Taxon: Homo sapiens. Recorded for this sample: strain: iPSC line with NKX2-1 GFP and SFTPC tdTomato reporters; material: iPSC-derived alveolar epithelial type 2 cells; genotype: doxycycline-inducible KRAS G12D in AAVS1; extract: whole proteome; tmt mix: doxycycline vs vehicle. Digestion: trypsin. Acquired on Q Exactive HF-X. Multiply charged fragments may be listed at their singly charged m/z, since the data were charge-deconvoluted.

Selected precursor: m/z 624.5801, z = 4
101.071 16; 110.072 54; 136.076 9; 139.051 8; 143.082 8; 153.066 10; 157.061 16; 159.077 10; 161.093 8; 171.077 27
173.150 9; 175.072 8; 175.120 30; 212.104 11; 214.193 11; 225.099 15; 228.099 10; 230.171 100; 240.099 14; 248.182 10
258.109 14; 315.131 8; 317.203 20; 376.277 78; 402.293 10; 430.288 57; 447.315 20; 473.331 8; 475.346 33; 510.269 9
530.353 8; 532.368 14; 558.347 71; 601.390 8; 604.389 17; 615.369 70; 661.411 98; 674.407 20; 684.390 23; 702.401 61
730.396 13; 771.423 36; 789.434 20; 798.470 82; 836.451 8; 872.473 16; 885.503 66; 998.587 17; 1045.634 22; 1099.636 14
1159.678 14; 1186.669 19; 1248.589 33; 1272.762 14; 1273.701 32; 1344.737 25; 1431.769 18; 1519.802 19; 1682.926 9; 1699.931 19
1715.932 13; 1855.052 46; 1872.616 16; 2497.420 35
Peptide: (+229.16)-SIQGSSTSSSASSTLSHGEVK(+229.16)
ID confidence: secure, 99%
Modified residues: a TMT 6/10/11-plex tag on the N-terminus and a TMT 6/10/11-plex tag on K21
Chemical formula: C97[13C]8H177N27[15N]2O40
Explained intensity: 69%
Cleavages seen: 18 of 20
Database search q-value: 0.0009
Fragment annotation: 376.277 (y1) | 475.346 (y2) | 604.389 (y3) | 661.411 (y4) | 798.470 (y5) | 885.503 (y6) | 998.587 (y7) | 1099.636 (y8) | 1186.669 (y9) | 1273.701 (y10) | 1344.737 (y11) | 1431.769 (y12) | 317.203 (b1) | 430.288 (b2) | 558.347 (b3) | 615.369 (b4) | 702.401 (b5) | 789.434 (b6) | 684.390 (b5-H2O) | 771.423 (b6-H2O) | 872.473 (b7-H2O) | 402.293 (a2) | 530.353 (a3) | 674.407 (a5) | 157.061 (int. SS-H2O) | 159.077 (int. SA) | 175.072 (int. SS) | 225.099 (int. SH) | 101.071 (imm Q) | 110.072 (imm H) | 230.171 (tag ion)